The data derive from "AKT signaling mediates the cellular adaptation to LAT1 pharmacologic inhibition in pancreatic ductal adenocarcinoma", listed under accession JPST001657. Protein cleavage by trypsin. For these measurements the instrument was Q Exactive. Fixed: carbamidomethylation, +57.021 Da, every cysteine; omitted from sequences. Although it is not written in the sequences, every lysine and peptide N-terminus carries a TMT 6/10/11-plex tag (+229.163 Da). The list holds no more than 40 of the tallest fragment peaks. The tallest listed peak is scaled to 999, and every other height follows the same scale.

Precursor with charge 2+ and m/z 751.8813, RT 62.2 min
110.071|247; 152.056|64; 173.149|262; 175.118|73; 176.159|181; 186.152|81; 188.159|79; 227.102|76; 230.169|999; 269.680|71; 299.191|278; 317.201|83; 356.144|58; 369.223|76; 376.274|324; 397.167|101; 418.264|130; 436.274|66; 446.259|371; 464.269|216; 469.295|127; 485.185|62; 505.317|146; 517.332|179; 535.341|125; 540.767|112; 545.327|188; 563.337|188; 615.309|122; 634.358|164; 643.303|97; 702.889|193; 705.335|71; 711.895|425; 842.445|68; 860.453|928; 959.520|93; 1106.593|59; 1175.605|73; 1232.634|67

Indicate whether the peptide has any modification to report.
Yes, specifically phosphorylation on S1.

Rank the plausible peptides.
S[Phospho]FVPEEEK, probability 0.99

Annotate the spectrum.
- 230.169: whole tag
- 860.453: y5
- 446.259: b2-H3PO4
- 376.274: y1
- 702.889: p-H3PO4²⁺
- 545.327: b3-H3PO4
- 634.358: y3
- 505.317: y2
- 615.309: a3
- 397.167: b1
- 643.303: b3
- 959.520: y6
- 842.445: y5-H2O
- 485.185: PEEE internal
- 1106.593: y7
- 356.144: PEE internal

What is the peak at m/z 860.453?
The identity of the m/z 860.453 peak is y5: the last 5 residues (PEEEK), charge 1+.

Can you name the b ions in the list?
b1 and b3.

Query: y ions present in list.
y1, y2, y3, y5, y6 and y7.

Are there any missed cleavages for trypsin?
No missed cleavages.